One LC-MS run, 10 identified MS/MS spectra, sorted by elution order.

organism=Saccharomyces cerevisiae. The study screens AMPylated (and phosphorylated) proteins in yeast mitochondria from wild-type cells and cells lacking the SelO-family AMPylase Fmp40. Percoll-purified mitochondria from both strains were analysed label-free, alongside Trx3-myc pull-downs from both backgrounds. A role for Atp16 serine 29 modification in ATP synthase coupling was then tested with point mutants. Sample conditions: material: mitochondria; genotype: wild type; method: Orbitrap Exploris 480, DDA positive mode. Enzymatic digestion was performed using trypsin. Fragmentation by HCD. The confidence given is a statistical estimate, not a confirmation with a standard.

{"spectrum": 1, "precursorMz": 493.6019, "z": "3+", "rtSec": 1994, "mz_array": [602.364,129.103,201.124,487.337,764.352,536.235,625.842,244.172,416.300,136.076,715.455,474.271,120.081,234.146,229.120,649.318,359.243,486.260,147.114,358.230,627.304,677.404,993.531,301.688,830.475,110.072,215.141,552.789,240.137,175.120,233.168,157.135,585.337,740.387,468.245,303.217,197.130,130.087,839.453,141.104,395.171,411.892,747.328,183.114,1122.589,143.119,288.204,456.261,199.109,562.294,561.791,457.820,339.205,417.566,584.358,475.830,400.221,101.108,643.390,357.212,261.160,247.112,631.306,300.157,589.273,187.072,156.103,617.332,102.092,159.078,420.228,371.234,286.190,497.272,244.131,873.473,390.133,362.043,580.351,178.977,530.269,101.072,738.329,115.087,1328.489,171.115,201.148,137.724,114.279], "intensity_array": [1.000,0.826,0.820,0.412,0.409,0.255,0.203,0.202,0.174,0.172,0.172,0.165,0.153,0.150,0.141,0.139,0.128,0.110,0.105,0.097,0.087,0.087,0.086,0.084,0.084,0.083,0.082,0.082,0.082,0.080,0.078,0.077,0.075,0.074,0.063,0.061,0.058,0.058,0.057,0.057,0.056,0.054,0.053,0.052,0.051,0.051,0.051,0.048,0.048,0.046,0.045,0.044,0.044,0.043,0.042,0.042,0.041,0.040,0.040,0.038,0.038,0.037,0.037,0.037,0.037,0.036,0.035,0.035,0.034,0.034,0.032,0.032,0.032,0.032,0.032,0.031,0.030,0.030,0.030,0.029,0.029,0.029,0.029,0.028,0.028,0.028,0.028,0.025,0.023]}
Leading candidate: DIKEYDIDALRK, 0.99
Modified residues: none
Taxon: Saccharomyces cerevisiae
Fragment ions: y1 147.114; y2 303.217; y3 416.300; y4 487.337; y4(2+) 244.172; y5 602.364; y5(2+) 301.688; y6 715.455; y6(2+) 358.230; y7 830.475; y8 993.531; y8(2+) 497.272; y9 1122.589; y9(2+) 561.791; y10(2+) 625.842; y10(3+) 417.566; b2 229.120; b3 357.212; b4 486.260; b5 649.318; b6 764.352; y1-18 129.103; y1-17 130.087; y2-17 286.190; y5-18 584.358; y5-17 585.337; y9-18(2+) 552.789; y10-17(2+) 617.332; b3-18 339.205; b4-18 468.245; b5-18 631.306; b6-17 747.328; a2 201.124; internal DA-28 159.078; internal DA 187.072; internal IDA 300.157; internal DALR 456.261; internal KEYD 536.235; K immonium 101.108; Y immonium 136.076; y9(2+)+i 562.294

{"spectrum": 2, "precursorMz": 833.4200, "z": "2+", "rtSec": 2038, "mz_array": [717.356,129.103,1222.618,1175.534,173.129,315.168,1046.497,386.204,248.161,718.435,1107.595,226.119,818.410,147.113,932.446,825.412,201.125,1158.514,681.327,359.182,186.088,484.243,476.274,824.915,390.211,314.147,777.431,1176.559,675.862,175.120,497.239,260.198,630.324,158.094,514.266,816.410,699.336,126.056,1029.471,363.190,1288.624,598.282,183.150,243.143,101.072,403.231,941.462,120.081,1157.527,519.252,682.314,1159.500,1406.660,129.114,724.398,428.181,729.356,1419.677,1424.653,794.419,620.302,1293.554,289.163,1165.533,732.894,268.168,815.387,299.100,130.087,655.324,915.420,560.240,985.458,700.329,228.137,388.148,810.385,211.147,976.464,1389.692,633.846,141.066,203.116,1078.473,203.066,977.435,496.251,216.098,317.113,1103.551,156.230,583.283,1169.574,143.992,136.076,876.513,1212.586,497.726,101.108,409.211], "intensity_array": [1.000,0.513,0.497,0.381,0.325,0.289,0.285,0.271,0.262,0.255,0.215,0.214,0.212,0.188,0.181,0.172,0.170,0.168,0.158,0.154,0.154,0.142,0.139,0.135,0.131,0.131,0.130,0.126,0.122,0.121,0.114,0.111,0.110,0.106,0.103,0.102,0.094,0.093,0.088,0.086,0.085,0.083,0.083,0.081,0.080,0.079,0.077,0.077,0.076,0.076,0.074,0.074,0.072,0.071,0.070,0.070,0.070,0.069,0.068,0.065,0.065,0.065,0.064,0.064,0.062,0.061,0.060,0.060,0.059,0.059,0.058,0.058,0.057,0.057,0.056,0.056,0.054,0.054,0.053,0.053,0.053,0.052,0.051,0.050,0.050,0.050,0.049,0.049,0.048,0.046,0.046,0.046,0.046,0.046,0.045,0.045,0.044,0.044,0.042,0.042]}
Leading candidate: DSNKNGSSVSTILDTK, 0.90
Modified residues: none
Taxon: Saccharomyces cerevisiae
Fragment ions: y1 147.113; y2 248.161; y3 363.190; y4 476.274; y7 777.431; y8 876.513; y11 1107.595; b2 203.066; b3 317.113; y1-18 129.103; y1-17 130.087; b3-18 299.100; b4-17 428.181; precursor-17(2+) 824.915; K immonium 101.108; precursor-17(2+)+i 825.412

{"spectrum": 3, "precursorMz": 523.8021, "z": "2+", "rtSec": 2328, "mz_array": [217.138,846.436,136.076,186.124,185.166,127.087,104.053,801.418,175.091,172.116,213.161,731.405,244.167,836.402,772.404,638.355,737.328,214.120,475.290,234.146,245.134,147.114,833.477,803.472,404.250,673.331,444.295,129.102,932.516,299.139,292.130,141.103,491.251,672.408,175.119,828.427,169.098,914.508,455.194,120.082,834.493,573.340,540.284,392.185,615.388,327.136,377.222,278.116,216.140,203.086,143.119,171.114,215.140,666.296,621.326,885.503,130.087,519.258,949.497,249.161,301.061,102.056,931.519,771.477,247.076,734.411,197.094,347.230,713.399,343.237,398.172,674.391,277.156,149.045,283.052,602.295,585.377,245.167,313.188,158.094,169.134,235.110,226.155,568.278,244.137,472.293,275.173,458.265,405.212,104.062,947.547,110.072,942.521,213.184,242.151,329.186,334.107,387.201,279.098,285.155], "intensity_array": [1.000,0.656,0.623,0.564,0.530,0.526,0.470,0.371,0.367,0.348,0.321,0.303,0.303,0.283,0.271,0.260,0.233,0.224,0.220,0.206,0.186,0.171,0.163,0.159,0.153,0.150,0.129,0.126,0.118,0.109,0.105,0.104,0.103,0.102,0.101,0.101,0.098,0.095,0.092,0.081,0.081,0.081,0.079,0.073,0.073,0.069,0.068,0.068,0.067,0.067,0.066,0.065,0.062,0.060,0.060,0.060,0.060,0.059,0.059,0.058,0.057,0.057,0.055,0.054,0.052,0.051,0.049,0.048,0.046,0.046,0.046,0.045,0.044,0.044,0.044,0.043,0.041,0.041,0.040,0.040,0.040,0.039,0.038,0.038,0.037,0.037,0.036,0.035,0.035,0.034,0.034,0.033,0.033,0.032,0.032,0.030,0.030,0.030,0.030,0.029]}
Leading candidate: NVVLYDVPK, 0.99
Modified residues: none
Taxon: Saccharomyces cerevisiae
Fragment ions: y1 147.114; y2 244.167; y3 343.237; y4 458.265; y5 621.326; y6 734.411; y7 833.477; b2 214.120; b3 313.188; y1-18 129.102; y1-17 130.087; y2-18 226.155; b2-17 197.094; a2 186.124; Y immonium 136.076
Further peaks fit a co-eluting peptide: MLYYAGISK [z=2] - y2 234.146; b2 245.134; y3 347.230; y4 404.250; y5 475.290; y6 638.355; y7 801.418; y8 914.508

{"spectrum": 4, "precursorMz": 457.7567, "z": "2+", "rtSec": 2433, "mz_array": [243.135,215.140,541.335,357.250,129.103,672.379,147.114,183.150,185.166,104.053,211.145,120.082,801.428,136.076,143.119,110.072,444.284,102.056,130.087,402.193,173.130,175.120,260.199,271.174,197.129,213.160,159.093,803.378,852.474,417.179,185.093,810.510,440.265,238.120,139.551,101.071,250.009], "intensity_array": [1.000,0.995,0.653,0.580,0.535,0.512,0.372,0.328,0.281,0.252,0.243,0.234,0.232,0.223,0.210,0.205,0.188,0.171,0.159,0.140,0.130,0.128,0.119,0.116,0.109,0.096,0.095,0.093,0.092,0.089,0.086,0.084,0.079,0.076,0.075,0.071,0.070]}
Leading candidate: LEMPSPLK, 0.99
Modified residues: none
Taxon: Saccharomyces cerevisiae
Fragment ions: y1 147.114; y2 260.199; y3 357.250; y4 444.284; y5 541.335; y5(2+) 271.174; y6 672.379; y7 801.428; b2 243.135; y1-18 129.103; y1-17 130.087; a2 215.140; internal PL-28 183.150; internal PS 185.093; internal PL 211.145; E immonium 102.056; M immonium 104.053

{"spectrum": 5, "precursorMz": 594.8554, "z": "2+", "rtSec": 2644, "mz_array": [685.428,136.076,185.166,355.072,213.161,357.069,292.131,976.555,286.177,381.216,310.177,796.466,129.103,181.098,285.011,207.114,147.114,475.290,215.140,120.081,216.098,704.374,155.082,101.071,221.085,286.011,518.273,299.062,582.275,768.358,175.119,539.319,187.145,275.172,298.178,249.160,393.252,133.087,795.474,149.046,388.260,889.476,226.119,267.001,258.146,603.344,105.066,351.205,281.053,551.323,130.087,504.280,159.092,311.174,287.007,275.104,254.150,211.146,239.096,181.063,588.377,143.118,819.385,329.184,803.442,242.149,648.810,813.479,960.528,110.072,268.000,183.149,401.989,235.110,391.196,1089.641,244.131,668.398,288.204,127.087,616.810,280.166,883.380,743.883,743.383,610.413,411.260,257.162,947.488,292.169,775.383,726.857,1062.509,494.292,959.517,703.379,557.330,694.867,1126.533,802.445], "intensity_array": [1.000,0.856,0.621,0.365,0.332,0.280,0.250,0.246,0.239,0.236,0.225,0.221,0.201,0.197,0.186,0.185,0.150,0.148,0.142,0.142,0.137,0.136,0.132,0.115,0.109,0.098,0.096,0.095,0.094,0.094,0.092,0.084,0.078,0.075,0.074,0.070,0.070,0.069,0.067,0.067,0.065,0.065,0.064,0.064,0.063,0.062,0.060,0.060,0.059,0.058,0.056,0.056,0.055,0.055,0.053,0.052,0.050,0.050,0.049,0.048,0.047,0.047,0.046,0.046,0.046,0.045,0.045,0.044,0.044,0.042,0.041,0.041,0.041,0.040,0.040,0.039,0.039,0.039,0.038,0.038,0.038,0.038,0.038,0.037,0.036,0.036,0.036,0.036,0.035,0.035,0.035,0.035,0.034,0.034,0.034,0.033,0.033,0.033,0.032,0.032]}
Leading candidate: VLYQPLSLQK, 0.99
Modified residues: none
Taxon: Saccharomyces cerevisiae
Fragment ions: y1 147.114; y2 275.172; y3 388.260; y4 475.290; y5 588.377; y6 685.428; y7 813.479; y8 976.555; y9 1089.641; b2 213.161; b4 504.280; y1-18 129.103; y1-17 130.087; y2-18 257.162; y2-17 258.146; y5-17(2+) 286.177; y6-17 668.398; y7-18 795.474; y7-17 796.466; y8-17 959.517; a2 185.166; internal PL-28 183.149; internal PL 211.146; internal QP 226.119; internal LQ 242.149; internal PLS-18 280.166; internal YQ 292.131; internal PLS 298.178; internal SLQ-18 311.174; internal SLQ 329.184; internal PLSL 411.260; internal PLSLQ 539.319; Q immonium 101.071; Y immonium 136.076

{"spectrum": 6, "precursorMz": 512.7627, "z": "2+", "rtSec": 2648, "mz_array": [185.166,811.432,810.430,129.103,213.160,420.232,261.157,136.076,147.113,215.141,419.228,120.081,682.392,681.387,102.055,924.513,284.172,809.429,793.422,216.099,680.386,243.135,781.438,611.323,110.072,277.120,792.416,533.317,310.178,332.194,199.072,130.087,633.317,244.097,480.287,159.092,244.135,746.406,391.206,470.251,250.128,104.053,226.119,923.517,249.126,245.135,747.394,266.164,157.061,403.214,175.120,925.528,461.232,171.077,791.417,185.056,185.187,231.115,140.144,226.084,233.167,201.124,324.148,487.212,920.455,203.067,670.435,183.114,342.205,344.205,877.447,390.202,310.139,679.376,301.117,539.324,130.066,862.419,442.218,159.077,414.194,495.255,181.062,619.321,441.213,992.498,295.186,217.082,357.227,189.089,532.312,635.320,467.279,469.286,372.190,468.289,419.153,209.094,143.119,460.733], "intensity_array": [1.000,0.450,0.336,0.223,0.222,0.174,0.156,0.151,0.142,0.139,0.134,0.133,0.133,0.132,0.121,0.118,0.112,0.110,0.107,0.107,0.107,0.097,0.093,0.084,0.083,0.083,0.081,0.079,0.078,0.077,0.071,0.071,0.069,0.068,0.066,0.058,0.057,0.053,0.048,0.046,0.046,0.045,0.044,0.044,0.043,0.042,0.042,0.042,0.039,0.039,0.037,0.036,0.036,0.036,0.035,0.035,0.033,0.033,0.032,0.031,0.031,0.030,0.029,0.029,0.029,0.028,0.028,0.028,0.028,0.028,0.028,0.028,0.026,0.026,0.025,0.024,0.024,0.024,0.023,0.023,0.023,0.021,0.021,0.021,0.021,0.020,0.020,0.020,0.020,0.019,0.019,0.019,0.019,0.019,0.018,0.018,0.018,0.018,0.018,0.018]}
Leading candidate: NEGIMGLYK, 0.90
Modified residues: none
Taxon: Saccharomyces cerevisiae
Fragment ions: y1 147.113; y2 310.178; y4 480.287; y5 611.323; y7 781.438; b2 244.097; b3 301.117; b4 414.194; y1-18 129.103; y1-17 130.087; b2-18 226.084; a2 216.099; E immonium 102.055; M immonium 104.053; Y immonium 136.076

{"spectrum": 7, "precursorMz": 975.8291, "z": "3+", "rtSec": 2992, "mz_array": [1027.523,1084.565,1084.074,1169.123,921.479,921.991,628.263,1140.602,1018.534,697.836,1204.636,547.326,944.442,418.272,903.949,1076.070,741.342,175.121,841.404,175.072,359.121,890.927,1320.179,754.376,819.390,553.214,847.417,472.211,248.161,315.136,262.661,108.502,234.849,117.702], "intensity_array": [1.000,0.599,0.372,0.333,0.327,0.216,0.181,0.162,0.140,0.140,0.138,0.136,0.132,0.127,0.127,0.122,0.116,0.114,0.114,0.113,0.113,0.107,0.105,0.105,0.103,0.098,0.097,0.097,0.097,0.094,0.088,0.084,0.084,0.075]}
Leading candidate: SSIDDAGIIPDGTINERPNHYIEGITK, 0.90
Modified residues: none
Taxon: Saccharomyces cerevisiae
Fragment ions: y2 248.161; y4 418.272; y16(2+) 921.479; y18(2+) 1027.523; y19(2+) 1084.074; y20(2+) 1140.602; y21(2+) 1169.123; y22(2+) 1204.636; b2 175.072; y18-18(2+) 1018.534; b7-18 628.263; b8-18 741.342; internal DDAG 359.121

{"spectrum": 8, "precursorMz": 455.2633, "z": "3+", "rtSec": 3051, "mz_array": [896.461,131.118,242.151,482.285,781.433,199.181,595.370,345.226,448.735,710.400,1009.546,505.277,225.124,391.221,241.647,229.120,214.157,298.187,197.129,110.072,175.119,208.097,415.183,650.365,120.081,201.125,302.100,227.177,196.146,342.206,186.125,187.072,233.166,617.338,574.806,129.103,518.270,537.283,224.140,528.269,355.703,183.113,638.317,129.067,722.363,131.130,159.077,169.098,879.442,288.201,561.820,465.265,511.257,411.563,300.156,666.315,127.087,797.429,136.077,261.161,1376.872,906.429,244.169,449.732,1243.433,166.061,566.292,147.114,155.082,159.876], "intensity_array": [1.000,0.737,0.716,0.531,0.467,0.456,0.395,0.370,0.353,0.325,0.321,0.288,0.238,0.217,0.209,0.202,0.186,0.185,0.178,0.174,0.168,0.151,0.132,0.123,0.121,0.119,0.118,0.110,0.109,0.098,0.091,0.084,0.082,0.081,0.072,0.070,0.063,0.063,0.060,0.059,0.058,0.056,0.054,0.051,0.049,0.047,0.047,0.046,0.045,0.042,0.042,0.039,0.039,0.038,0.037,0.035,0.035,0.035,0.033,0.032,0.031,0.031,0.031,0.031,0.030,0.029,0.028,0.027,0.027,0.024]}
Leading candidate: LQILDADIHGLR, 0.99
Modified residues: none
Taxon: Saccharomyces cerevisiae
Fragment ions: y1 175.119; y2 288.201; y3 345.226; y4 482.285; y4(2+) 241.647; y5 595.370; y5(2+) 298.187; y6 710.400; y6(2+) 355.703; y7 781.433; y7(2+) 391.221; y8 896.461; y8(2+) 448.735; y9 1009.546; y9(2+) 505.277; y10(2+) 561.820; b2 242.151; y8-17 879.442; y11-17(2+) 617.338; b2-18 224.140; b2-17 225.124; a2 214.157; internal DA-28 159.077; internal DA 187.072; internal IL-28 199.181; internal LD-28 201.125; internal IL 227.177; internal LD 229.120; internal LDA 300.156; internal DAD 302.100; internal ILD 342.206; internal LDAD 415.183; H immonium 110.072

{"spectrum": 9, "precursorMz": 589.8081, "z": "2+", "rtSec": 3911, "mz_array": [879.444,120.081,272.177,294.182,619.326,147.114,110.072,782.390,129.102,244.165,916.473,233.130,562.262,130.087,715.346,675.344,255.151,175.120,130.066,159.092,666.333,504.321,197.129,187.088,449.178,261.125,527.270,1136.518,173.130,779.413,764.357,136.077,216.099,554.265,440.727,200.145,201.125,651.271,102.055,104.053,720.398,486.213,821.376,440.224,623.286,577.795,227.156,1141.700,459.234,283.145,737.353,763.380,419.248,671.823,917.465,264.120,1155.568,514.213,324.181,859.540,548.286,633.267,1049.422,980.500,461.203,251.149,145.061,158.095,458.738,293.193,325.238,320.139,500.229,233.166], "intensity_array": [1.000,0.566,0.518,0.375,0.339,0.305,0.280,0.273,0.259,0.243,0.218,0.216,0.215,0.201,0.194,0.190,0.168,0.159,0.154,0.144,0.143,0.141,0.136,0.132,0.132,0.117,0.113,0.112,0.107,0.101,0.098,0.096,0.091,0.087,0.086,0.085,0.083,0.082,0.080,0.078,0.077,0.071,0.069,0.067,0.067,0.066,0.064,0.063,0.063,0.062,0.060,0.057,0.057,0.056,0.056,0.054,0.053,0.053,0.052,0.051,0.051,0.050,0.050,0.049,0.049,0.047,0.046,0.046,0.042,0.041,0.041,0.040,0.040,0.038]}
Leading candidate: WIPYAELMR, 0.99
Modified residues: none
Taxon: Saccharomyces cerevisiae
Fragment ions: y1 175.120; y3 419.248; y4 548.286; y5 619.326; y6 782.390; y7 879.444; y7(2+) 440.224; y1-17 158.095; a2 272.177; internal PYAE 461.203; E immonium 102.055; M immonium 104.053; Y immonium 136.077; W immonium 159.092

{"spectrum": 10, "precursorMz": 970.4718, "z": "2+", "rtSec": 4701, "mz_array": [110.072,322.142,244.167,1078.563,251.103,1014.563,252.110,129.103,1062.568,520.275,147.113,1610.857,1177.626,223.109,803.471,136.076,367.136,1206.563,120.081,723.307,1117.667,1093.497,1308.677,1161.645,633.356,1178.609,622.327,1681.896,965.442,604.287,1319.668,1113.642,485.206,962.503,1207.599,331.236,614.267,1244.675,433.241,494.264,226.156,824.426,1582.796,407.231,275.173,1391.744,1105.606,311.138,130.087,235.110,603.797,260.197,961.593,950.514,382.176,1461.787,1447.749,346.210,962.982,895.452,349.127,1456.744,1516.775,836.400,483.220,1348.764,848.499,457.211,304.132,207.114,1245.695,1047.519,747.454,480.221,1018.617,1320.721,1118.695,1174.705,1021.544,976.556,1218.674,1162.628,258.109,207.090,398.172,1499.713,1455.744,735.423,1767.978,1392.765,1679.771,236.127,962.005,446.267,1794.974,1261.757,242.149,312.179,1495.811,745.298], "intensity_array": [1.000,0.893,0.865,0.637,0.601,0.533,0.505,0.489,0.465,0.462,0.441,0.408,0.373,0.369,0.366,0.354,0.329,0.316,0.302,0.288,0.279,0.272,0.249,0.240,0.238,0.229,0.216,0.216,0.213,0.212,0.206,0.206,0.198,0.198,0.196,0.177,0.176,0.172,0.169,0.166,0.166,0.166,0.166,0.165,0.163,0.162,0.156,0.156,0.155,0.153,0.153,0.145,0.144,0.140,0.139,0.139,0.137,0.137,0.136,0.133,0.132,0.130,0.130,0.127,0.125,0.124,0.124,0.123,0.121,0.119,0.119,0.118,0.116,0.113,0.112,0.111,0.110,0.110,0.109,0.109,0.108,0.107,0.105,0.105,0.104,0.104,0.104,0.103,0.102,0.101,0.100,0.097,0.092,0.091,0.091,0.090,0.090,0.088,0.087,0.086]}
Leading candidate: SYAYFMVGAM(+15.99)GLLSSAGAK, 0.99
Modified residues: oxidation on M10
Taxon: Saccharomyces cerevisiae
Fragment ions: y1 147.113; y3 275.173; y4 346.210; y5 433.241; y6 520.275; y7 633.356; y9 803.471; y10 950.514; y11 1021.544; y12 1078.563; y13 1177.626; y14 1308.677; y15 1455.744; b2 251.103; b3 322.142; b4 485.206; y1-18 129.103; y1-17 130.087; y12-64 1014.563; y14-64 1244.675; y15-64 1391.744; b3-18 304.132; b5-18 614.267; b6-18 745.298; a2 223.109; a4 457.211; internal AYF 382.176; internal YAY 398.172; F immonium 120.081; Y immonium 136.076; y15+i 1456.744